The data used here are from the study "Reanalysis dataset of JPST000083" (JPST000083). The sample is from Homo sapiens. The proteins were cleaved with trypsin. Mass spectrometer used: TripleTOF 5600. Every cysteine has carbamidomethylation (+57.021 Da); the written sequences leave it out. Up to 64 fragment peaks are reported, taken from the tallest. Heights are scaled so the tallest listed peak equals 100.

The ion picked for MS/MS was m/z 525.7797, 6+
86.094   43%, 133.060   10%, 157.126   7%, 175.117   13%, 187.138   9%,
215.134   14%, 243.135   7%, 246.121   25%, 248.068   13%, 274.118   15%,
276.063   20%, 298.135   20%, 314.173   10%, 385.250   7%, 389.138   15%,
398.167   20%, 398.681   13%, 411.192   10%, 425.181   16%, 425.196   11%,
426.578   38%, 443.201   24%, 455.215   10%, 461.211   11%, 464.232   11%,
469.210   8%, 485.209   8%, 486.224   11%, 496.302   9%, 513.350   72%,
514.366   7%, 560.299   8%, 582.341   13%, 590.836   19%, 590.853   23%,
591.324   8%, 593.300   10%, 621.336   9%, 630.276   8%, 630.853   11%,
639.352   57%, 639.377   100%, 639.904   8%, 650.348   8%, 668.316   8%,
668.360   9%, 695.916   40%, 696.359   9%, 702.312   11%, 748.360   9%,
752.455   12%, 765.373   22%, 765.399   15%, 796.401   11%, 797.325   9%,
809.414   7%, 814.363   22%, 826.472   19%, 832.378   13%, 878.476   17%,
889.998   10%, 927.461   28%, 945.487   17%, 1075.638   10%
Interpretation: KDGNASGTTLLEALDCILPPTRPTDKPLR - fairly confident, 90%
Modifications: only the fixed ones; Error: -6.5 ppm; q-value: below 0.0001
What each peak is: {"y11++": 639.377, "y4+": 513.350, "imm(L/I)": 86.094, "y12++": 695.916, "y11+++": 426.578, "b10-H2O+": 927.461, "b9-H2O+": 814.363, "int(DC)": 276.063, "b4-NH3+": 398.167, "y10++": 590.836, "y7+": 826.472, "int(CI)": 274.118, "y1+": 175.117, "int(DC-CO)": 248.068, "y10-NH3++": 582.341, "b9+": 832.378, "y13++": 752.455, "b5+": 486.224, "y11-NH3++": 630.853, "b10-H2O++": 464.232, "y15++": 889.998, "b5-NH3+": 469.210, "b7+": 630.276, "y3+": 385.250}